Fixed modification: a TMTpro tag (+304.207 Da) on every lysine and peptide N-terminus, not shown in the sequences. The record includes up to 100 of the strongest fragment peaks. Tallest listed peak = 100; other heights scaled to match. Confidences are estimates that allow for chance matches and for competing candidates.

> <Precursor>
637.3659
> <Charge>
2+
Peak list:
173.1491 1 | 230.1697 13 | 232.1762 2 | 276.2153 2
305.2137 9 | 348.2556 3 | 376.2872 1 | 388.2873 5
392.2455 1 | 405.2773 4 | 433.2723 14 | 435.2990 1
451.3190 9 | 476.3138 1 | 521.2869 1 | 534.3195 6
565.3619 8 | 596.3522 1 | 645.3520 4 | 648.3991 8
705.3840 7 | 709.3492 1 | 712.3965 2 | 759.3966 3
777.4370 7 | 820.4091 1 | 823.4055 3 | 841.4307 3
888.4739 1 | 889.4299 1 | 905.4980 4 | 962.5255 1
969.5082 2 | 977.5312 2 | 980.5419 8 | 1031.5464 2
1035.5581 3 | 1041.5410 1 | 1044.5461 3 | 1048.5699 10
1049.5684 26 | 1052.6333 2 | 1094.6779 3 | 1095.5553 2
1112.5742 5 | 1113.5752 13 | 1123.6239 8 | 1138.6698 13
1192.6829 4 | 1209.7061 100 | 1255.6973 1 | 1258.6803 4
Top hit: SDTSAGK, probability 75%
Observed mass: 1272.717 Da
Identified fragments:
305.2137  cleaved tag
392.2455  b_1
451.3190  y_1
648.3991  y_4-H2O
823.4055  b_6

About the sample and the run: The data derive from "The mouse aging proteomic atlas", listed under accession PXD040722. The biological material was derived from Mus musculus. Proteomic atlas of aging across eight mouse tissues (aorta, brain, heart, kidney, liver, lung, gastrocnemius muscle, abdominal skin) from male mice aged 6, 15, 24 and 30 months, with 4 biological replicates per age. Whole-tissue lysates and, for five tissues, a low-soluble protein-enriched fraction were analysed with TMT16plex labelling, so each multiplexed run combines all ages. The sample: strain: C57BL/6J; genotype: wild type; mixed in run: ages 6, 15, 24 and 30 months. The sample was digested using trypsin. The data come from Orbitrap Fusion Lumos.